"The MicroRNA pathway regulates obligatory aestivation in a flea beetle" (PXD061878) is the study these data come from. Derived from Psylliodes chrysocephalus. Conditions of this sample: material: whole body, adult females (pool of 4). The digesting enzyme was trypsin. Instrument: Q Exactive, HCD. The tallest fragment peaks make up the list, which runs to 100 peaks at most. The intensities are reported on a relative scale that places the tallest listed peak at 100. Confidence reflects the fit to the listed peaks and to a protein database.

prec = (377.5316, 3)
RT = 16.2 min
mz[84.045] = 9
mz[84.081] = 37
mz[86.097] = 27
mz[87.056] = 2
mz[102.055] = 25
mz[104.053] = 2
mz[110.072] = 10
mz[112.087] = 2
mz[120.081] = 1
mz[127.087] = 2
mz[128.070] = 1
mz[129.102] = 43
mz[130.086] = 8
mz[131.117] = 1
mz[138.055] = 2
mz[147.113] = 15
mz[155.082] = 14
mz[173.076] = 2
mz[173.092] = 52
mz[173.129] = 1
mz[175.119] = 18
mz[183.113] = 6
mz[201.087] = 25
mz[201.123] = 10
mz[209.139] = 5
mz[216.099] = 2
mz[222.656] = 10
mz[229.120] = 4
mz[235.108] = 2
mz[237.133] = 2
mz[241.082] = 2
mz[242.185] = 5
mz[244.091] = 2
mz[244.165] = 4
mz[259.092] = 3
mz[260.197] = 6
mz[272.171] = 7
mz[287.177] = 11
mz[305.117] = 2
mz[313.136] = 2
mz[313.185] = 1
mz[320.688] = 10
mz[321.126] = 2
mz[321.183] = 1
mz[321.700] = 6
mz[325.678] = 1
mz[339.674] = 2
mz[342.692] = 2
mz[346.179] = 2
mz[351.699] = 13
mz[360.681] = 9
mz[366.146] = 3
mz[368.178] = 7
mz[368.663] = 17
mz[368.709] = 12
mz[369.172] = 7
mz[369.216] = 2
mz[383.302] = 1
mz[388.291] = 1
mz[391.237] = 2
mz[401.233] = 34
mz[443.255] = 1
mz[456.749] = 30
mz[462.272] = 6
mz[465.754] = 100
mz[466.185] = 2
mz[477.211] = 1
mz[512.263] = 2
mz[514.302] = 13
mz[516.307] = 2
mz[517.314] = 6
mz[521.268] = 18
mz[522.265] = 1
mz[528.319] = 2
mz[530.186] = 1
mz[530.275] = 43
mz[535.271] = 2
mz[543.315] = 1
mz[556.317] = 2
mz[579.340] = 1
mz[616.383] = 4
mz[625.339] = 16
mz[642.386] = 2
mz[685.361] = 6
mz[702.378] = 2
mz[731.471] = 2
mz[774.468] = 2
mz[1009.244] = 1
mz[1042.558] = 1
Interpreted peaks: 465.754 = y7(2+), 173.092 = a2, 530.275 = y8(2+), 401.233 = y6(2+), 456.749 = y7-18(2+), 86.097 = immonium L/I, 102.055 = immonium E, 201.087 = b2, 175.119 = y1, 521.268 = y8-18(2+), 351.699 = y5(2+), 287.177 = y4(2+), 222.656 = y3(2+), 201.123 = int(EV-28), 84.045 = immonium E-18, 685.361 = y5-17, 229.120 = int(EV), 259.092 = int(EE), 556.317 = y4-17, 241.082 = int(EE-18), 342.692 = y5-18(2+), 112.087 = immonium R-17
Suggested sequence: AEEVEELRR
Confidence in the match: 0.99
Elemental formula: C46H79N15O18
Error: +0.2 ppm
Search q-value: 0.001
Observed mass: 1129.573 Da